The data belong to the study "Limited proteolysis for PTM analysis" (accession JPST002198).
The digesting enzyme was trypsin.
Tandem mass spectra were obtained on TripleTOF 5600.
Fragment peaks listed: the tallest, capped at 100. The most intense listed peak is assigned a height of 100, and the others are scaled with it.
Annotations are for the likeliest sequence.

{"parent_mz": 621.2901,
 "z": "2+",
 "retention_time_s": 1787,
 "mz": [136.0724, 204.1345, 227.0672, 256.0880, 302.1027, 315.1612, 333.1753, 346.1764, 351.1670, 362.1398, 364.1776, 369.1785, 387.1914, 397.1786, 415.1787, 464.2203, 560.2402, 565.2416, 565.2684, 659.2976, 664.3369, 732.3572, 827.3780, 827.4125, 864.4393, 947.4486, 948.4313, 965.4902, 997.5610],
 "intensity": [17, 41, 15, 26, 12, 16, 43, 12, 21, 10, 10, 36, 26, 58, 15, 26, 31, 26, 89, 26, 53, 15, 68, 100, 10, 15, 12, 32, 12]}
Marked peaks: 204.1345 is y2 +GK, 333.1753 is y3 +E, 464.2203 is y4 +M, 565.2684 is y5 +T, 664.3369 is y6 +V, 827.4125 is y7 +Y, 302.1027 is b3 +EDG, 415.1787 is b4 +I, 315.1612 is y3-18, 227.0672 is b2-18, 397.1786 is b4-18, 560.2402 is b5-18, 659.2976 is b6-18, 387.1914 is a4, 362.1398 is internal TME
Putative IDs:
* EDGIYVTMEGK: 0.99
Formula: C53H84N12O20S; Calculated monoisotopic mass: 1240.5646 Da; Precursor mass error: +0.9 ppm; Explained intensity: 64%; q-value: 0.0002; From protein: Dihydrolipoyl dehydrogenase (lpdA, P0A9P2); Species: Escherichia coli; Order not shown by the fragments: E1-G3, G10-K11